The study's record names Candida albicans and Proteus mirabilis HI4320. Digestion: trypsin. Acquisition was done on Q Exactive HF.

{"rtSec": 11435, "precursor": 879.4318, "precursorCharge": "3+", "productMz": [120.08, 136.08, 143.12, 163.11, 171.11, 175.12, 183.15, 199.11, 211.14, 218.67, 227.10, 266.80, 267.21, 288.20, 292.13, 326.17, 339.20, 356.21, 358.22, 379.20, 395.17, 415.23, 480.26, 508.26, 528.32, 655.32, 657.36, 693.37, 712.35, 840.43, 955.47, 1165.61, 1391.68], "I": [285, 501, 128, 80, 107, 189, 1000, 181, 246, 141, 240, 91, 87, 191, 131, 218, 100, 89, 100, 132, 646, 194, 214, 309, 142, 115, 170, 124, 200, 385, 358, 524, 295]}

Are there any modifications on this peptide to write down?
Yes, list cyclisation to pyroglutamate on the N-terminus.

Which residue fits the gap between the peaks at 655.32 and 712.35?
Observed 57.03, residue mass 57.02, matched to glycine (G).

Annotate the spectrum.
ion	m/z
y1	175.12
y3	379.20
y6	693.37
y7	840.43
y8	955.47
y10	1165.61
y12	1391.68
b3	395.17
b4	508.26
b5	655.32
b6	712.35
a4	480.26
int(GI-28)	143.12
int(GI)	171.11
int(PI-28)	183.15
int(PE-28)	199.11
int(PI)	211.14
int(PE)	227.10
int(YQ)	292.13
int(PID)	326.17
int(PIFG)	415.23
int(PIFGI)	528.32
int(PIFGIE)	657.36
immonium F	120.08
immonium Y	136.08

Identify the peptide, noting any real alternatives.
[Gln->pyro-Glu]-QWPIFGIEYQPEPIDFSQVFGR
Estimated confidence: very strong, 99%
Next best: none found

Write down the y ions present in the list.
y1, y3, y6, y7, y8, y10 and y12.

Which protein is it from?
tRNA (guanine-N(7)-)-methyltransferase (trmB, B4EUQ9, Proteus mirabilis), residues 41 to 62.

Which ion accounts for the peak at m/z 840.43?
The peak at m/z 840.43 is y7: the last 7 residues (FSQVFGR), charge 1+.